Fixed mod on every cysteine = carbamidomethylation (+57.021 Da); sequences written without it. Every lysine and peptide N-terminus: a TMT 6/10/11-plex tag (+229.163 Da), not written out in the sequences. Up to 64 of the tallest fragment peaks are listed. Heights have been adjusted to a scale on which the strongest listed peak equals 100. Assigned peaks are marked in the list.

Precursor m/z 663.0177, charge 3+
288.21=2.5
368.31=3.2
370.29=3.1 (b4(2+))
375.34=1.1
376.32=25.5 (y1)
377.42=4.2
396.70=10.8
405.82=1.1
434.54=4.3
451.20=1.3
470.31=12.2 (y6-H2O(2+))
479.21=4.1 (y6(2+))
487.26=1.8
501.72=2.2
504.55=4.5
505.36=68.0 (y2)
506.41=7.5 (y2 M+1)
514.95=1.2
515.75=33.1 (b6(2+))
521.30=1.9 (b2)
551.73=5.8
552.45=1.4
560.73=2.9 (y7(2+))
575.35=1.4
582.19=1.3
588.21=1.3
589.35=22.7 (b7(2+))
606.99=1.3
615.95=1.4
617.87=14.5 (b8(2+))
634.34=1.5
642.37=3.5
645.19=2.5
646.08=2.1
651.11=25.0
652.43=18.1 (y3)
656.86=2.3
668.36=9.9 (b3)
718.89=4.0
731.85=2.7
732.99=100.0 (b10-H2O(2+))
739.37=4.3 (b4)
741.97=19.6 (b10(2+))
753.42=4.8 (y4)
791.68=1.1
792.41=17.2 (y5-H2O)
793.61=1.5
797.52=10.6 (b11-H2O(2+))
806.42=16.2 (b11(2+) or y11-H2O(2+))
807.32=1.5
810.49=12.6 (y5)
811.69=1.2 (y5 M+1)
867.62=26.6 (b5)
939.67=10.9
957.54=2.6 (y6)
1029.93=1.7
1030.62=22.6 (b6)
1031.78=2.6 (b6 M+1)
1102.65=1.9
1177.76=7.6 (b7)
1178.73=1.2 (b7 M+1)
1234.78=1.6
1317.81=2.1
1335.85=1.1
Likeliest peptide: QYFAQYFGTFEK (0.99)
Calculated monoisotopic mass: 1986.0293 Da; Bond coverage: 10 of 11; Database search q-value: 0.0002; Source protein: superoxide dismutase (PAPYR_9080, A0ABQ8UBS5); Species: Paratrimastix pyriformis; Order not shown by the fragments: Q1-Y2

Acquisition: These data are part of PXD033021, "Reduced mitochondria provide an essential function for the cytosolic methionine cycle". The specimen is from Paratrimastix pyriformis. Recorded for this sample: material: cells; tmt channels: differential centrifugation subcellular fractions (LOPIT). Proteins were cut into peptides with trypsin. Instrument used: Orbitrap Fusion. Fragmentation used: CID. Fragment m/z values are accurate only to about 0.5.